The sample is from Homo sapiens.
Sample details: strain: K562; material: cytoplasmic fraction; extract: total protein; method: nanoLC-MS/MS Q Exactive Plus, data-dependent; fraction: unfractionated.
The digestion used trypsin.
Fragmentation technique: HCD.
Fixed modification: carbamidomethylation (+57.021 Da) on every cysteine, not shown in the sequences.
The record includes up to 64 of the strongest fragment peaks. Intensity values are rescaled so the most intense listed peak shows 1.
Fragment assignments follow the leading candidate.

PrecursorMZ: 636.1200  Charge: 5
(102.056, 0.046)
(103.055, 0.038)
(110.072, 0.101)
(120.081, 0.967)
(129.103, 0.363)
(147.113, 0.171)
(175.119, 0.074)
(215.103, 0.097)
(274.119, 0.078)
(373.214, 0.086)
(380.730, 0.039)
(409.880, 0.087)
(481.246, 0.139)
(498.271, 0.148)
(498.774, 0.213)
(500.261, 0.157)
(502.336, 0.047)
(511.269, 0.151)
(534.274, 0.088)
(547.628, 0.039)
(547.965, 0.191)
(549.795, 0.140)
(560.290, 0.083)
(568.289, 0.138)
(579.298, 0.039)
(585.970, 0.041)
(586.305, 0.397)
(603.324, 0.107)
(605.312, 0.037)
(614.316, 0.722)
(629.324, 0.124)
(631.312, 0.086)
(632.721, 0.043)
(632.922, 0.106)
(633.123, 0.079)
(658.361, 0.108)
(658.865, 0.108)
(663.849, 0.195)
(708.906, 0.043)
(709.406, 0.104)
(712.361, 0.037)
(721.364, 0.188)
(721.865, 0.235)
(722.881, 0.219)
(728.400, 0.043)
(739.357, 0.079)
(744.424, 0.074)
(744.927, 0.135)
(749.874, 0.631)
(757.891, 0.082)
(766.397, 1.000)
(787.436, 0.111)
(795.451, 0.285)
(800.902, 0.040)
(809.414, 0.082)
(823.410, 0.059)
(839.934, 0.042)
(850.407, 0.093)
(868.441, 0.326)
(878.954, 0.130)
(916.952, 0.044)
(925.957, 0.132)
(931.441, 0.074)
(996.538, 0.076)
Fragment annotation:
ion	m/z
imm. E	102.056
imm. H	110.072
imm. F	120.081
a2	129.103
y1	147.113
internal DV	215.103
y6^2	373.214
b11^3	409.880
b13^3	481.246
b9^2	500.261
y4	502.336
y12^3	511.269
b10^2	549.795
y13^3	560.290
y14^3	579.298
b11-18^2	605.312
b11^2	614.316
p-17^5	632.721
p-17^5 iso1	632.922
p-17^5 iso2	633.123
y10^2	658.361
y10^2 iso1	658.865
b12^2	663.849
b13-18^2	712.361
b13^2	721.364
b13^2 iso1	721.865
y11^2	722.881
y6-17	728.400
b14^2	749.874
y12-17^2	757.891
y12^2	766.397
b7	787.436
b15^2	823.410
y13^2	839.934
y14^2	868.441
y15-18^2	916.952
y15^2	925.957
b17^2	931.441
Peptide matches:
* VGHSIRHPDVEVDGFSELRWDDQQKVK | very likely, 90%
Chemical formula: C139H214N42O44 | Calculated monoisotopic mass: 3175.5799 Da | Matched intensity: 71% | Cleavages seen: 13 of 26 | Organism: Homo sapiens | Measured neutral mass: 3175.564 Da | Order not fixed by the main ion series: V1-H7, P8-D9, L18-D21, D22-Q23, Q24-V26